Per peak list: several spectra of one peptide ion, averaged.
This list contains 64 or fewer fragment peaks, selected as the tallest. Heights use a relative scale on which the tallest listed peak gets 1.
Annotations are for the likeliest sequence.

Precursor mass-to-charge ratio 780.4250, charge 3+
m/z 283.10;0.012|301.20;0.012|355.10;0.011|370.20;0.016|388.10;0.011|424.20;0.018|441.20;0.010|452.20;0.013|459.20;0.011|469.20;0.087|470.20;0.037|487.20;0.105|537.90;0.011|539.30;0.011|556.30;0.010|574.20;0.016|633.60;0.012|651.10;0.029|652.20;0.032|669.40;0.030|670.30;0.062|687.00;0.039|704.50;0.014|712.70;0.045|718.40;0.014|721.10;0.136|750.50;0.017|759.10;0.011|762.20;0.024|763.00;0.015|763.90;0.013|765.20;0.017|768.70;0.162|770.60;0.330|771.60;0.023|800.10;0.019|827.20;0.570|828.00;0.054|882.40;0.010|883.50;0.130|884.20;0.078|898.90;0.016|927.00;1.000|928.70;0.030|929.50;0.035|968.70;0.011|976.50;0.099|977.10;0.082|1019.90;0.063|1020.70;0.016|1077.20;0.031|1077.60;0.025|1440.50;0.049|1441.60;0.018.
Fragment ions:
  1440.50 y(12)
  721.10 y(12)^2
  770.60 y(13)^2
  827.20 y(14)^2
  883.50 y(15)^2
  927.00 y(16)^2
  976.50 y(17)^2
  1019.90 y(18)^2
  1077.20 y(19)^2
  487.20 b(5)
  687.00 b(7)
  469.20 b(5)-H2O
  669.40 b(7)-H2O
  670.30 b(7)-NH3
  470.20 b(5)-H2O isotope
  1441.60 y(12) isotope
What it could be:
* ADNSVSLIVPLLYDAELHLTR (very strong)
Mods: none; Formula: C105H171N27O33; Bond coverage: 8 of 20; Residues the ladder does not order: A1-D2, P10-R21

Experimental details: The analysed material came from Rattus norvegicus. Fragmentation technique: CID. MS2 resolution: low (0.5 m/z tolerance).